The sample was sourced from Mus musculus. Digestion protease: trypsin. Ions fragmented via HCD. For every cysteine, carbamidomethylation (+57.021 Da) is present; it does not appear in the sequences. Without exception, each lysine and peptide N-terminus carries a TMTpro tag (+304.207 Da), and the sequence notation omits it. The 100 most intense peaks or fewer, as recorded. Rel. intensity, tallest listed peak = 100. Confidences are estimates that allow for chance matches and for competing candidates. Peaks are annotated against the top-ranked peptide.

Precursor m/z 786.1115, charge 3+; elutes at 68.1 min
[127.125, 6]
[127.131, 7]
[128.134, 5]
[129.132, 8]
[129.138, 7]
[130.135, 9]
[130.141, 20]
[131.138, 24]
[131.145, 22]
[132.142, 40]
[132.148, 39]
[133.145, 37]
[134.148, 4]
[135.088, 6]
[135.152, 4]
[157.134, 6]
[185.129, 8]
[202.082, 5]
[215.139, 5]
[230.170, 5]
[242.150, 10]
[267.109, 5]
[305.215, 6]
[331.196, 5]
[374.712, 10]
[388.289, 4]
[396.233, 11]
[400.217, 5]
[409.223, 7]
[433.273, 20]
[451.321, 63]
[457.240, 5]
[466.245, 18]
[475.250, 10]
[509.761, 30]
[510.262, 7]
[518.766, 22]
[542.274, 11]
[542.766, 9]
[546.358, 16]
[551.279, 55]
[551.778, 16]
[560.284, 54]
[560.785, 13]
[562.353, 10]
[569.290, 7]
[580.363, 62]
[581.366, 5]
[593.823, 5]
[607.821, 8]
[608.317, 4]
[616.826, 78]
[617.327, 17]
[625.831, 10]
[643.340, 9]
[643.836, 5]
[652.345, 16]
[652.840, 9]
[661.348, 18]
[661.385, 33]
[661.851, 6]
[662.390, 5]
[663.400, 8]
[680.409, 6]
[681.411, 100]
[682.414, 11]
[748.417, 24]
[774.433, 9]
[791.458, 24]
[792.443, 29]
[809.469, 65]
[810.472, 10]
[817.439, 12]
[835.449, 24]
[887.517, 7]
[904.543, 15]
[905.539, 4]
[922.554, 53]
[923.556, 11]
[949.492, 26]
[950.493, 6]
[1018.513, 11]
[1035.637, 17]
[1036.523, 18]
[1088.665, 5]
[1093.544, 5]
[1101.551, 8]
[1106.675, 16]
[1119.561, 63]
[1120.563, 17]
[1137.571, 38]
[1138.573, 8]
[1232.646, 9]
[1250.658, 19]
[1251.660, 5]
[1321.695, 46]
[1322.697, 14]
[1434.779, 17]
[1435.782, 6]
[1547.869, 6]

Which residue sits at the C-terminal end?
Lysine, K.

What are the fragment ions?
127.125 (tag reporter) | 127.131 (tag reporter) | 128.134 (tag reporter) | 129.132 (tag reporter) | 129.138 (tag reporter) | 130.135 (tag reporter) | 130.141 (tag reporter) | 131.138 (tag reporter) | 131.145 (tag reporter) | 132.142 (tag reporter) | 132.148 (tag reporter) | 133.145 (tag reporter) | 134.148 (tag reporter) | 135.152 (tag reporter) | 157.134 (internal IA-CO) | 185.129 (internal IA) | 202.082 (internal SN) | 215.139 (internal TI) | 242.150 (internal LQ) | 305.215 (cleaved tag) | 396.233 (y4-H2O^2) | 433.273 (b1) | 451.321 (y1) | 546.358 (b2) | 562.353 (y2-H2O) | 580.363 (y2) | 581.366 (y2 isotope) | 661.385 (b3) | 662.390 (b3 isotope) | 663.400 (y3-H2O) | 681.411 (y3) | 682.414 (y3 isotope) | 748.417 (b4) | 791.458 (y4-H2O) | 792.443 (y4-NH3) | 809.469 (y4) | 810.472 (y4 isotope) | 817.439 (b5-H2O) | 835.449 (b5) | 904.543 (y5-H2O) | 905.539 (y5-H2O isotope) | 922.554 (y5) | 923.556 (y5 isotope) | 949.492 (b6) | 950.493 (b6 isotope) | 1018.513 (b7-H2O) | 1035.637 (y6) | 1036.523 (b7) | 1088.665 (y7-H2O) | 1106.675 (y7) | 1119.561 (b8-H2O) | 1120.563 (b8-H2O isotope) | 1137.571 (b8) | 1138.573 (b8 isotope) | 1232.646 (b9-H2O) | 1250.658 (b9) | 1251.660 (b9 isotope) | 1321.695 (b10) | 1322.697 (b10 isotope) | 1434.779 (b11) | 1435.782 (b11 isotope) | 1547.869 (b12)

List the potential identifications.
{"QLDSSNSTIAILQTEK": "very strong, 99%"}

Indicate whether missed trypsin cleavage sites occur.
Zero.

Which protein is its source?
General vesicular transport factor p115 (Uso1, Q9Z1Z0), residues 877 to 892.